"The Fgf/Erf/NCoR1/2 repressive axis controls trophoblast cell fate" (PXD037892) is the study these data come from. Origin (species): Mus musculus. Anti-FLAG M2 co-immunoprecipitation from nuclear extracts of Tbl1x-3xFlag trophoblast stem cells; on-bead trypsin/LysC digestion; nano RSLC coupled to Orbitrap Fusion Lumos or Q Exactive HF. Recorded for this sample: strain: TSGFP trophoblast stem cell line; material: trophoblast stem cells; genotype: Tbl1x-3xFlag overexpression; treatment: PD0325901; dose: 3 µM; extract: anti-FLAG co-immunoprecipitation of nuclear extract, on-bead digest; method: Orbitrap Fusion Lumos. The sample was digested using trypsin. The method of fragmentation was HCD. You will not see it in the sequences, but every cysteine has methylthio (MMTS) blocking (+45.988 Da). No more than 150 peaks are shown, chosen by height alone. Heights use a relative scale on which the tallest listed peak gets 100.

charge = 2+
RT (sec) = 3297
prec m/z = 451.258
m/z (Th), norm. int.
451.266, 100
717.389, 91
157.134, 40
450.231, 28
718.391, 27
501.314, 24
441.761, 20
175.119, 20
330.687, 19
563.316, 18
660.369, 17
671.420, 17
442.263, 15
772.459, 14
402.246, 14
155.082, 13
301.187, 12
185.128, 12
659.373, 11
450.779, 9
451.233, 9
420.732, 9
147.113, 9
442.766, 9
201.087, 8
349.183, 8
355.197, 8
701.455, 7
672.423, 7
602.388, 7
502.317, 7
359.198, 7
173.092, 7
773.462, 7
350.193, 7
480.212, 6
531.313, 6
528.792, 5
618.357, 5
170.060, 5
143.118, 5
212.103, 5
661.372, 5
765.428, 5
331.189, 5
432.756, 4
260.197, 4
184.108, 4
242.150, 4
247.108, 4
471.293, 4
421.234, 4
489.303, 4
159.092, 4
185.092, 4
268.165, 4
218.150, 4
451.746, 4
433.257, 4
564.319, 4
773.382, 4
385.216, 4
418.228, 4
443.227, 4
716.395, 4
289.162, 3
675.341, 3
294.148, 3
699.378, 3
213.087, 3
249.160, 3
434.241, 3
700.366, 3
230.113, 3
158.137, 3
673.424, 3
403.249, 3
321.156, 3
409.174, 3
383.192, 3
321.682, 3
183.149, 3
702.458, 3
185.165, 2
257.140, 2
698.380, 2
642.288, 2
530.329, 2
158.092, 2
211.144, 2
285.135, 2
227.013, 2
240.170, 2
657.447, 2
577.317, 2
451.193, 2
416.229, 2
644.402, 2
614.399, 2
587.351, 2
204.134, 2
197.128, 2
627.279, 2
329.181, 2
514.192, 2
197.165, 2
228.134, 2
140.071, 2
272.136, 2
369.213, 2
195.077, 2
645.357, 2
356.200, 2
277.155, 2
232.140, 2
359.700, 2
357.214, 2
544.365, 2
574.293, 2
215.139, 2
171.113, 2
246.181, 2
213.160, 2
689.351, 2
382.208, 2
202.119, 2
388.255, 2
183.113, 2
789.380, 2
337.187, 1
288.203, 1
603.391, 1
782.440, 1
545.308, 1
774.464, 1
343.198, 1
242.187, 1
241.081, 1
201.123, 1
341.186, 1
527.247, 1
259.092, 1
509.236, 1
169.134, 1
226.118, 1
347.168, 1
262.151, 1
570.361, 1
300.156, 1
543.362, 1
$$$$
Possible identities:
1) AIGPLTSSR | strong
Intensity explained: 33%
Protein: Cullin-7 (Cul7, Q8VE73)
Protein positions: 1492-1500
Organism: Mus musculus
Precursor neutral mass: 900.501 Da
Identified fragments: 157.13 (a2); 158.09 (y1-NH3); 158.14 (a2 isotope); 175.12 (y1); 185.13 (b2); 242.15 (b3); 262.15 (y2); 268.17 (int. IGP); 321.68 (y6-H2O++); 330.69 (y6++); 331.19 (y6++ isotope); 349.18 (y3); 350.19 (y7-H2O++); 359.20 (y7++); 359.70 (y7++ isotope); 369.21 (int. GPLT); 545.31 (y5-H2O); 563.32 (y5); 564.32 (y5 isotope); 660.37 (y6); 661.37 (y6 isotope); 699.38 (y7-H2O); 700.37 (y7-NH3); 717.39 (y7); 718.39 (y7 isotope)